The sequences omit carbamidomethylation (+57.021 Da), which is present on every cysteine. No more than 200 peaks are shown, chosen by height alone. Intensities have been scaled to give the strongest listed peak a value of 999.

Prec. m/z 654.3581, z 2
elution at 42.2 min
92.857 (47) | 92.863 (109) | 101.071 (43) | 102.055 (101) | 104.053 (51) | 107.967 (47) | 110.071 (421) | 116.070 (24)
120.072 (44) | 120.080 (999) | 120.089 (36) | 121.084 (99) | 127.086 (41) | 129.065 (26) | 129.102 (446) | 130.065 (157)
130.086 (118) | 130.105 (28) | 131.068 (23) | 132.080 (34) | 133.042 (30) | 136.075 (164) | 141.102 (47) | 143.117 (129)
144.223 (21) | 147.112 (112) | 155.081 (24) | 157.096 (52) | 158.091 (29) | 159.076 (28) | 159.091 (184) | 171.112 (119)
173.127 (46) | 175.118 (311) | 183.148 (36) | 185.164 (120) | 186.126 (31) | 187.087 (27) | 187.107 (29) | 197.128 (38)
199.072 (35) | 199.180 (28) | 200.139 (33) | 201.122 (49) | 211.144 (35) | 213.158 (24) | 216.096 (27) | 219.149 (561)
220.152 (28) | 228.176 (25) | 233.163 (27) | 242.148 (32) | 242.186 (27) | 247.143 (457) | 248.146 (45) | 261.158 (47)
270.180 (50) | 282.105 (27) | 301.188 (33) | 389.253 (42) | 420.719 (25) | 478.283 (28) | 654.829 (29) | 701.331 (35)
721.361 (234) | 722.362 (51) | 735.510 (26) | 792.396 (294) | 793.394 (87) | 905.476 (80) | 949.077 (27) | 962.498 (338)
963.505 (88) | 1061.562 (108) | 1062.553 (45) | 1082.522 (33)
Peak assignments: 175.118 y_1, 478.283 y_4, 721.361 y_7, 792.396 y_8, 905.476 y_9, 962.498 y_10, 1061.562 y_11, 247.143 b_2, 158.091 y_1-NH3, 219.149 a_2, 101.071 int. AG-CO, 129.065 int. AG, 129.102 int. VG-CO, 143.117 int. GI-CO, 157.096 int. VG, 171.112 int. GI, 242.148 int. GIA, 270.180 int. VGI, 102.055 imm E, 120.080 imm F, 121.084 imm F M+1, 130.105 int. VG-CO M+1, 220.152 a_2 M+1, 248.146 b_2 M+1, 722.362 y_7 M+1, 793.394 y_8 M+1, 963.505 y_10 M+1
Peptide call: VFVGIAGGEFGVR 99%
Modifications: none | Elemental formula: C61H94N16O16 | Monoisotopic mass: 1306.7034 Da | Error: -1.3 ppm | Explained intensity: 64% | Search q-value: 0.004 | Neutral mass: 1306.702 Da

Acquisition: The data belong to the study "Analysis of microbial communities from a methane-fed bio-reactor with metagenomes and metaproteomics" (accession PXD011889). Conditions of this sample: organism: bioreactor microbial community (Methylocystis, Pseudoxanthomonas, Meiothermus); treatment: methane with selenate as electron acceptor. Cleaved with trypsin. Recorded with HCD fragmentation (instrument: Q Exactive Plus).